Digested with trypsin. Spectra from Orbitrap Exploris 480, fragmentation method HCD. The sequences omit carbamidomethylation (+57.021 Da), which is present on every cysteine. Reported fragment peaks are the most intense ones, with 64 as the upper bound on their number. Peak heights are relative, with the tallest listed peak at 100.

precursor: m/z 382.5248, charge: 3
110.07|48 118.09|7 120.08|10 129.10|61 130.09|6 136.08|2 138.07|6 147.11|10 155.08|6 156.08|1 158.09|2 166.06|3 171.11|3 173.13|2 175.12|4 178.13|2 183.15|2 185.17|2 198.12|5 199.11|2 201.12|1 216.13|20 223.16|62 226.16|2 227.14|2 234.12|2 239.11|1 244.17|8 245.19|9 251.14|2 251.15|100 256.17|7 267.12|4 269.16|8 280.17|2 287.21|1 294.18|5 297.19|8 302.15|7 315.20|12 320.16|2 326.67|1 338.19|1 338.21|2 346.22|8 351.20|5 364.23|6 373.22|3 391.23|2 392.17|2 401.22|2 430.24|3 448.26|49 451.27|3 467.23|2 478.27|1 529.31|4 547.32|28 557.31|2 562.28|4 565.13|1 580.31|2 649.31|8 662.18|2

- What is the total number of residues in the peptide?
  10 residues in total.

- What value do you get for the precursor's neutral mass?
  1144.553 Da [(m/z − 1.00728) × 3].

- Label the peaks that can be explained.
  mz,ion
110.07,H immonium
120.08,F immonium
129.10,y1-H2O
130.09,y1-NH3
147.11,y1
223.16,a2
226.16,y2-H2O
227.14,y2-NH3
239.11,int. HT
244.17,y2
251.15,b2
373.22,y3-H2O
391.23,y3
467.23,b4
478.27,y4

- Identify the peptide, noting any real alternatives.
  IHTDNSSFPK [0.99]

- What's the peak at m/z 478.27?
  mz=478.27; ion=y4; description=the last 4 residues (SFPK), charge 1+

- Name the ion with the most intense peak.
  The signal at m/z 251.15 is annotated b2: the first 2 residues (IH), charge 1+.

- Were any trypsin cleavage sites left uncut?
  No site was missed.

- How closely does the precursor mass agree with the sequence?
  The computed m/z is 382.5244; the error is therefore +1.1 ppm.